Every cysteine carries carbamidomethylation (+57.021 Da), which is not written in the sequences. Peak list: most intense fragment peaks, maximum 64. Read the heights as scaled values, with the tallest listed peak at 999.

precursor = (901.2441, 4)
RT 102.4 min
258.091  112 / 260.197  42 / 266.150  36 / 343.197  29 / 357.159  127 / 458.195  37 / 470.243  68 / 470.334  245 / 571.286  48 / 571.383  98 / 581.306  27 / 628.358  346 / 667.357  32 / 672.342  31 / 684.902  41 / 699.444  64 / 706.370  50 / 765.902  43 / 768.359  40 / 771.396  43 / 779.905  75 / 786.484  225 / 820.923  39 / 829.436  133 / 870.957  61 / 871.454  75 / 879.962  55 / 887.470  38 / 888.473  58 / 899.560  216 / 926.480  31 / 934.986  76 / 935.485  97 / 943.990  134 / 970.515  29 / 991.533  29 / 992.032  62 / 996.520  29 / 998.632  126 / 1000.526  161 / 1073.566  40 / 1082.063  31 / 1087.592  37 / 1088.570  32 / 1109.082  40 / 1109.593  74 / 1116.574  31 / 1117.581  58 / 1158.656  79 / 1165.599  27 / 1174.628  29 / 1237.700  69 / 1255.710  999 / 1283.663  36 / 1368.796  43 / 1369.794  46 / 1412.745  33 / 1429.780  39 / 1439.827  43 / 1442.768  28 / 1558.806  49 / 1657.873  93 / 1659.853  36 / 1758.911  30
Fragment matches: 260.20: y2 +LK, 470.33: y4 +PL, 571.38: y5 +T, 699.44: y6 +Q, 786.48: y7 +S, 899.56: y8 +L, 998.63: y9 +V, 1158.66: y10 +C, 1255.71: y11 +P, 628.36: y11++, 1368.80: y12 +L, 684.90: y12++, 1439.83: y13 +A, 458.20: b4, 571.29: b5 +L, 771.40: b7 +TV, 1283.66: b11, 706.37: b12++ +Q, 1558.81: b13 +F, 779.91: b13++, 1657.87: b14 +V, 829.44: b14++, 1758.91: b15 +T, 879.96: b15++, 943.99: b16++ +Q, 1000.53: b17++ +L, 1082.06: b18++ +Y, 1117.58: b19++ +A, 1237.70: y11-H2O, 1087.59: y19-NH3++, 820.92: b14-NH3++, 870.96: b15-H2O++, 871.45: b15-NH3++, 934.99: b16-H2O++, 935.49: b16-NH3++, 991.53: b17-H2O++, 992.03: b17-NH3++, 1073.57: b18-NH3++, 1109.08: b19-NH3++, 1165.60: b20-NH3++, 258.09: int(PC), 343.20: int(QLT), 357.16: int(PCV), 470.24: int(LPCV), 1109.59: b19-NH3++ iso1, 1369.79: y12 iso1
Peptide candidates:
#1 SQNQLTVNELRQFVTQLYALPCVLSQTPLLK - very strong
Mods: only the fixed ones | Calculated monoisotopic mass: 3600.9338 Da | Precursor mass error: +3.7 ppm | Intensity explained: 88% | Taxon: Homo sapiens | Residues the ladder does not order: S1-Q4, T6-V7, N8-R11, P28-L29, L30-K31

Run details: Sample from Homo sapiens. Recorded for this sample: strain: U2OS; treatment: untreated; time: 0 h; extract: His10-SUMO-2 conjugate purification (denaturing). Proteolysis: trypsin. The method of fragmentation was HCD.